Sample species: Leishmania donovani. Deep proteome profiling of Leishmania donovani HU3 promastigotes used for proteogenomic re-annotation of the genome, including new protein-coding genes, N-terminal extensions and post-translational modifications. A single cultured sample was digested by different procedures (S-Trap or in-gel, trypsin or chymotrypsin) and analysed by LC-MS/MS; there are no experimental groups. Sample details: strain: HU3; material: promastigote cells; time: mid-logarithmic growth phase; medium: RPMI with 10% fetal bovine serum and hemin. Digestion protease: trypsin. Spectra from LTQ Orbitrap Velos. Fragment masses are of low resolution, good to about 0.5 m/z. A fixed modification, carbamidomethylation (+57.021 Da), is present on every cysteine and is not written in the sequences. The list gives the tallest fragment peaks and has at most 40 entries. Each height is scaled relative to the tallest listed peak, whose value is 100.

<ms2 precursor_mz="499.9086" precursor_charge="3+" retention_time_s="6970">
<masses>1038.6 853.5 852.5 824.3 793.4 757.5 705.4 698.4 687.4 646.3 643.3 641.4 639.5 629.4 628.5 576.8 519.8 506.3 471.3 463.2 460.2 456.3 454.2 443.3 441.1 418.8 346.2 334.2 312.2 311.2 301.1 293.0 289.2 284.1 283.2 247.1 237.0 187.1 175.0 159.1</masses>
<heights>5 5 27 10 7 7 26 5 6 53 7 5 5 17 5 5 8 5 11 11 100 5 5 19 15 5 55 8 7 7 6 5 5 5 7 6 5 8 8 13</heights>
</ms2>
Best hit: FGHVTYFWNGNR - very high, 99%
Modified residues: none
Formula: C71H92N20O17
Monoisotopic mass: 1496.6949 Da
Bond coverage: 7 of 11
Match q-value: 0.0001
Ion assignments: 159.1 immonium W, 175.0 y(1), 187.1 b(2)-H2O, 289.2 y(2), 346.2 y(3), 441.1 b(4), 443.3 y(4)-NH3, 460.2 y(4), 519.8 b(8)(2+), 576.8 b(9)(2+), 629.4 y(5)-NH3, 646.3 y(5), 705.4 b(6), 793.4 y(6), 852.5 b(7), 853.5 b(7) isotope, 1038.6 b(8)